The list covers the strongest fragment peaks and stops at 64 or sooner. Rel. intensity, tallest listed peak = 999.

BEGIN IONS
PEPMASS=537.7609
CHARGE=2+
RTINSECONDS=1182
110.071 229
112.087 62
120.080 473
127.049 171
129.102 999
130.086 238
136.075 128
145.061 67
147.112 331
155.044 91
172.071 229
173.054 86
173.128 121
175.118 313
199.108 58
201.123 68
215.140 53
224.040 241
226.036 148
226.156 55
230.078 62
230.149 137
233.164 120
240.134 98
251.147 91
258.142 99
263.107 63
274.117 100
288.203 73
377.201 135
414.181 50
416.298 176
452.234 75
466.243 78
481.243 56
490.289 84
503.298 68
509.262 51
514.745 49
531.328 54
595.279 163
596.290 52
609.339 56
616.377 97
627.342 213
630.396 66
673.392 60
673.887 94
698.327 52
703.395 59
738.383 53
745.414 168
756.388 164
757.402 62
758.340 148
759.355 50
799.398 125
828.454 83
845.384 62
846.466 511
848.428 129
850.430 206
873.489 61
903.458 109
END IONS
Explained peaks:
147.112  y1
377.201  y3
490.289  y4
627.342  y5
756.388  y6
903.458  y7
452.234  y7²⁺
509.262  y8²⁺
172.071  b2
698.327  b6
129.102  y1-H2O
130.086  y1-NH3
258.142  y2-H2O
609.339  y5-H2O
738.383  y6-H2O
155.044  b2-NH3
481.243  int EHLT
110.071  immonium H
120.080  immonium F
Peptide call: GNFEHLTEK [firm]
Modified residues: none; Chemical formula: C47H71N13O16; Calculated monoisotopic mass: 1073.5142 Da; Error: -6.4 ppm; Share of listed intensity explained: 43%; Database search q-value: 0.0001; From protein: Putative GTP-binding protein 6 (GTPBP6, O43824); Organism: Homo sapiens; Neutral mass: 1073.507 Da; Residues whose order the peaks leave open: T7-E8

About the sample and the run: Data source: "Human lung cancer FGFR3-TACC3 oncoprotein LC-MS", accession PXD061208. Sample species: Homo sapiens. Conditions of this sample: strain: A549; material: cell lysate immunoprecipitate; extract: anti-FLAG immunoprecipitation. Digestion enzyme: trypsin. The fragmentation method was HCD, and the measurements were made on Orbitrap Exploris 480.